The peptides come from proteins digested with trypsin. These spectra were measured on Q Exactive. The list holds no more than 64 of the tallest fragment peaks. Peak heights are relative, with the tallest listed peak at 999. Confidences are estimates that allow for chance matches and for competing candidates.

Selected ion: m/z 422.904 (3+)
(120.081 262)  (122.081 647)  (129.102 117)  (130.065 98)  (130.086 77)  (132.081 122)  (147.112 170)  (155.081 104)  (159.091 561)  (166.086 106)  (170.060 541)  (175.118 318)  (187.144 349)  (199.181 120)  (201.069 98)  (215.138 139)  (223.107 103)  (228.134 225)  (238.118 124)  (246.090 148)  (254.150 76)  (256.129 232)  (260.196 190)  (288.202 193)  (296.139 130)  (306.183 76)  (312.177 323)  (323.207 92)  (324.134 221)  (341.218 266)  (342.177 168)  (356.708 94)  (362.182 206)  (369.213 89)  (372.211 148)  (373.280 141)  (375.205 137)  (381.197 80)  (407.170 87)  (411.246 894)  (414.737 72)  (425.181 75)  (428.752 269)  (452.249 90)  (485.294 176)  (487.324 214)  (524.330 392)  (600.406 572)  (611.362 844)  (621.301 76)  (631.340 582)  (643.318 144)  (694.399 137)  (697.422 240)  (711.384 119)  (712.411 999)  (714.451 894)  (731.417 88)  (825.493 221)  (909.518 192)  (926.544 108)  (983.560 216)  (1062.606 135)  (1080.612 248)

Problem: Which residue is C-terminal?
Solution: Arginine, symbol R.

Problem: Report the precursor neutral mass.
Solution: Mass (neutral) 1265.690 Da, computed as (m/z − 1.00728) × 3.

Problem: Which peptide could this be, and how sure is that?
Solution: WPGTITSIVHR
Confidence in the match: 0.99

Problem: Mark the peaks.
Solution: {"175.118": "y1", "312.177": "y2", "411.246": "y3", "524.330": "y4", "611.362": "y5", "306.183": "y5 2+", "712.411": "y6", "356.708": "y6 2+", "825.493": "y7", "926.544": "y8", "983.560": "y9", "1080.612": "y10", "694.399": "y6-H2O", "909.518": "y8-NH3", "1062.606": "y10-H2O", "238.118": "int. PGT-H2O", "256.129": "int. PGT", "369.213": "int. PGTI", "159.091": "W immonium"}

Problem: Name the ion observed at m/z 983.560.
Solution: Identity of m/z 983.560: y9 - the last 9 residues (GTITSIVHR), charge 1+.

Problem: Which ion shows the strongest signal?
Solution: m/z 712.411 corresponds to y6, i.e. the last 6 residues (TSIVHR), charge 1+.

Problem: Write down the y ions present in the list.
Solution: y1, y2, y3, y4, y5, y6, y7, y8, y9 and y10.